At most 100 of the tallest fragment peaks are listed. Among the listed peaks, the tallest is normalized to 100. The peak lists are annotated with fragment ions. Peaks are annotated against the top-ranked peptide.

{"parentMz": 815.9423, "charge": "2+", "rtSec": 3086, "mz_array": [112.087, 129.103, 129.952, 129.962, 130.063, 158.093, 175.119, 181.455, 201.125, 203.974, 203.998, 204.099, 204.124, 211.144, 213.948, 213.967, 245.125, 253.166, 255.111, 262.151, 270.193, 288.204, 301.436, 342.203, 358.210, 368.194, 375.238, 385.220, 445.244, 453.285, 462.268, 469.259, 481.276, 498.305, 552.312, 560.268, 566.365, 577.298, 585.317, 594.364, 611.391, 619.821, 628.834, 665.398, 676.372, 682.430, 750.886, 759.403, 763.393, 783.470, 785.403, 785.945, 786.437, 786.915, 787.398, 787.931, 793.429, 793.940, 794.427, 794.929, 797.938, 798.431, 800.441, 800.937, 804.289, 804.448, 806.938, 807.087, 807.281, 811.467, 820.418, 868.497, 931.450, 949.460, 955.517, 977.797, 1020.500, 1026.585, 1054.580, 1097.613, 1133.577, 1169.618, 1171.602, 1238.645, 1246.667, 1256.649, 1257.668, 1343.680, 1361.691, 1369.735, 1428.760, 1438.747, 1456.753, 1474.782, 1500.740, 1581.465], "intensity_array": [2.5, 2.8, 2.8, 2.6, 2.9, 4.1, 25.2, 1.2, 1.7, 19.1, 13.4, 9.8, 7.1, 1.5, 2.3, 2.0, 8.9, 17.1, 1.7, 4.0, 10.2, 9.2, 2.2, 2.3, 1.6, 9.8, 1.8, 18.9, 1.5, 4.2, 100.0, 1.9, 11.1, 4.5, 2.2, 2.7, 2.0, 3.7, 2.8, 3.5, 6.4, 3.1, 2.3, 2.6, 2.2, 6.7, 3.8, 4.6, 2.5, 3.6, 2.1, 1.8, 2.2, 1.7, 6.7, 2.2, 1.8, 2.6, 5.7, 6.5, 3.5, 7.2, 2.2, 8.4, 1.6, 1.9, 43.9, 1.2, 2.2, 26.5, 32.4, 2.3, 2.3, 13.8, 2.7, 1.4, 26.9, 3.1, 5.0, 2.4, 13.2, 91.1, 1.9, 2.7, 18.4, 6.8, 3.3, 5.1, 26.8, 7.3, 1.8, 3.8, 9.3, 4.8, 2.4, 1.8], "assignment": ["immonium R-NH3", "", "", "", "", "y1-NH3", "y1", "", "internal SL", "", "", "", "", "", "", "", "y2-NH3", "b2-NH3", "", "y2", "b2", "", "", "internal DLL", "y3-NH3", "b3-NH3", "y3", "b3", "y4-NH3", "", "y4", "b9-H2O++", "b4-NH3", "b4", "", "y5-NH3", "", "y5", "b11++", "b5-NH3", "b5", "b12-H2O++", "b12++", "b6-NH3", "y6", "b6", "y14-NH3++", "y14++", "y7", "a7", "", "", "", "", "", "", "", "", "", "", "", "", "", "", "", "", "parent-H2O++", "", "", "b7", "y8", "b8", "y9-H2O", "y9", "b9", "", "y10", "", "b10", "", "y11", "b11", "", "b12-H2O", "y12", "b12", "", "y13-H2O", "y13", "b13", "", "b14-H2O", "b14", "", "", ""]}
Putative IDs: {"IRDLLAEGSVDSLSR": "99%"}
Chemical formula: C68H119N21O25; Calculated mass: 1629.8686 Da; Explained intensity: 78%; Protein's organism: Danio rerio; Stretches of unproven order: none

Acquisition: Sample species: Danio rerio. Sample conditions: material: gastrointestinal tract. Proteins were digested with trypsin. Instrument: Q Exactive HF, HCD.